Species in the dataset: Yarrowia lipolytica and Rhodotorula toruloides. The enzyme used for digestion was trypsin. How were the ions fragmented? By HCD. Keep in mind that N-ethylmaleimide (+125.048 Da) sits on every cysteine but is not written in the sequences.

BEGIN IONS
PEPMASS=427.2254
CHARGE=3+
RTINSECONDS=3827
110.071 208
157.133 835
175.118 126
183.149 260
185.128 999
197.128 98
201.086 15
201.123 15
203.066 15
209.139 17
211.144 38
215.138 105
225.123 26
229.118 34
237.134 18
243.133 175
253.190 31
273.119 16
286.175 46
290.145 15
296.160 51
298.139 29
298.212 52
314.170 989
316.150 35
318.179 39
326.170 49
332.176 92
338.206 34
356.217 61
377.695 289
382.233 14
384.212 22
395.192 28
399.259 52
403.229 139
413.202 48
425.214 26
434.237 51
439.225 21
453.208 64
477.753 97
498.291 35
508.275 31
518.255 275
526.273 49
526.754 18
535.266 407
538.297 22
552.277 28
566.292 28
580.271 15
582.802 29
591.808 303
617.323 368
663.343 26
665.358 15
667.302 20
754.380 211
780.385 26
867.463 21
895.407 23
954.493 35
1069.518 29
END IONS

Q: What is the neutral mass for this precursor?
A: Using (m/z − 1.00728) × 3, the mass is 1278.654 Da.

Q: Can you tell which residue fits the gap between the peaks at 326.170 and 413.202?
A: Taking the difference yields 87.032, in agreement with serine (S), residue mass 87.032.

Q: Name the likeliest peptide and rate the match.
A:
- PIDSLHVDLDR: very high

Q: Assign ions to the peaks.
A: 175.118: y1 +R | 290.145: y2 +D | 403.229: y3 +L | 518.255: y4 +D | 617.323: y5 +V | 754.380: y6 +H | 377.695: y6²⁺ | 867.463: y7 +L | 434.237: y7²⁺ | 954.493: y8 +S | 477.753: y8²⁺ | 1069.518: y9 +D | 535.266: y9²⁺ | 591.808: y10²⁺ +I | 211.144: b2 +PI | 326.170: b3 +D | 413.202: b4 +S | 663.343: b6 +LH | 332.176: b6²⁺ | 439.225: b8²⁺ +VD | 273.119: y2-NH3 | 526.754: y9-NH3²⁺ | 582.802: y10-H2O²⁺ | 395.192: b4-H2O | 508.275: b5-H2O | 183.149: a2 | 201.123: internal SL | 203.066: internal DS | 209.139: internal HV-CO | 229.118: internal ID | 237.134: internal HV | 298.139: internal IDS-H2O | 316.150: internal IDS | 453.208: internal DSLH | 110.071: immonium H